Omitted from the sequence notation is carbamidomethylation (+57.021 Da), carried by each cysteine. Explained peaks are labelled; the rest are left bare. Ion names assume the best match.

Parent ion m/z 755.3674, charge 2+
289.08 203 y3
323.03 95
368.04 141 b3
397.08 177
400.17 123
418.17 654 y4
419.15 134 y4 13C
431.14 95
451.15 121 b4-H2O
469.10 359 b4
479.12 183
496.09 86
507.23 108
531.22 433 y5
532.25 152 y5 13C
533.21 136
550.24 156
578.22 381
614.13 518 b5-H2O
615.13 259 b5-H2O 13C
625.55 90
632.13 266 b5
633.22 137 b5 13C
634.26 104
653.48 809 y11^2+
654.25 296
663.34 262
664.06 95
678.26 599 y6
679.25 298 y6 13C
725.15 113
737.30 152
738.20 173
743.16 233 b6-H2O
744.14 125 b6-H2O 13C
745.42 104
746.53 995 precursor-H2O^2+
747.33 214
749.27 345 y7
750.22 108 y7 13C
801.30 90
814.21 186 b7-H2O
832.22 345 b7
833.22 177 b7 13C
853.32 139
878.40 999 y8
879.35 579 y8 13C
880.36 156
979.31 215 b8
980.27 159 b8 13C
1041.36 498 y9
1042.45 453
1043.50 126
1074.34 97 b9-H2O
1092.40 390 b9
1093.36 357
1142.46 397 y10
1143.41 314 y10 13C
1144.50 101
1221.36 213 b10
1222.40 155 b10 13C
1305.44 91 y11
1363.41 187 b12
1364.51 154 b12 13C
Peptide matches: {"GFYTYEAFIEAAK": "secure, 99%"}
Modifications: none
Mass error: +1.0 ppm
Bonds covered: 10 of 12
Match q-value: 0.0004
Residues whose order the peaks leave open: G1-F2

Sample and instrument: Proteins were digested with trypsin. Peptide fragmentation: CID. Fragment m/z values are accurate only to about 0.5.